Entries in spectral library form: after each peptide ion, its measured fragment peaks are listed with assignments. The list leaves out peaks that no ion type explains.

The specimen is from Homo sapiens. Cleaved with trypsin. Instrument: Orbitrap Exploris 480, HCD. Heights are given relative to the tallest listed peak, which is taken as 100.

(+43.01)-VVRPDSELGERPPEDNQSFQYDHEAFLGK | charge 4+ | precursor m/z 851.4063
```
120.08 / 86.1 <imm. F>
129.10 / 56.1 <y1-18>
130.09 / 24.9 <y1-17>
136.08 / 30.3 <imm. Y>
143.08 / 6.6 <b1>
147.11 / 42.2 <y1>
186.12 / 25.3 <y2-18>
187.11 / 7.8 <y2-17>
204.13 / 100.0 <y2>
267.11 / 5.9 <internal-HE>
317.22 / 25.9 <y3>
398.25 / 6.1 <b3>
464.29 / 15.3 <y4>
535.32 / 16.0 <y5>
610.33 / 25.8 <b5>
664.36 / 13.4 <y6>
801.42 / 29.4 <y7>
826.40 / 40.8 <b7>
916.45 / 30.5 <y8>
939.49 / 7.2 <b8>
1016.46 / 5.9 <b18-17(2+)>
1079.51 / 43.4 <y9>
1190.55 / 12.1 <y10-17>
1207.57 / 22.2 <y10>
1354.63 / 12.0 <y11>
1441.66 / 9.2 <y12>
1442.67 / 11.0 <y12 iso1>
```
P(correct): 90%

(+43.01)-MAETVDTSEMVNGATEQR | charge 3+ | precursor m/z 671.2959
```
147.06 / 47.1 <a1>
173.13 / 19.0 <internal-TV-28>
175.05 / 91.1 <b1>
175.12 / 26.8 <y1>
201.09 / 21.6 <internal-AE>
201.12 / 14.7 <internal-TV>
217.08 / 15.3 <internal-DT>
246.09 / 36.2 <b2>
303.18 / 24.2 <y2>
458.17 / 20.0 <b4-18>
533.27 / 30.1 <y4>
557.24 / 17.4 <b5-18>
604.30 / 12.0 <y5>
661.33 / 53.3 <y6>
758.34 / 20.1 <y7-17>
775.37 / 100.0 <y7>
857.41 / 13.4 <y8-17>
874.43 / 40.7 <y8>
1005.47 / 23.8 <y9>
1134.52 / 10.5 <y10>
1221.55 / 15.2 <y11>
1437.61 / 14.3 <y13>
```
P(correct): 90%

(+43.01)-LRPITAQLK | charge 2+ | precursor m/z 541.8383
```
129.10 / 72.4 <a1>
130.09 / 45.4 <y1-17>
147.11 / 74.1 <y1>
157.10 / 7.6 <b1>
200.10 / 8.7 <internal-AQ>
242.19 / 5.2 <y2-18>
253.16 / 6.5 <b4-18(2+)>
260.20 / 38.3 <y2>
285.20 / 6.0 <a2>
313.20 / 26.1 <b2>
371.23 / 9.5 <y3-17>
459.29 / 5.3 <y4>
495.34 / 4.4 <a4>
511.28 / 4.4 <internal-PITAQ>
523.33 / 11.8 <b4>
560.34 / 5.8 <y5>
606.37 / 13.0 <b5-18>
624.38 / 27.9 <b5>
667.42 / 15.5 <a6>
695.42 / 46.3 <b6>
770.47 / 19.7 <y7>
795.48 / 27.6 <a7>
823.48 / 100.0 <b7>
908.56 / 43.0 <y8-18>
936.56 / 20.8 <b8>
```
P(correct): 90%

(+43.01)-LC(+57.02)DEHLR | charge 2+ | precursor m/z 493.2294
```
129.10 / 100.0 <a1>
133.04 / 17.7 <imm. C(cam)>
157.10 / 18.4 <b1>
175.12 / 30.8 <y1>
288.20 / 12.8 <y2>
425.26 / 16.2 <y3>
536.29 / 4.8 <y4-18>
554.30 / 26.4 <y4>
669.33 / 33.1 <y5>
829.36 / 41.4 <y6>
```
P(correct): 90%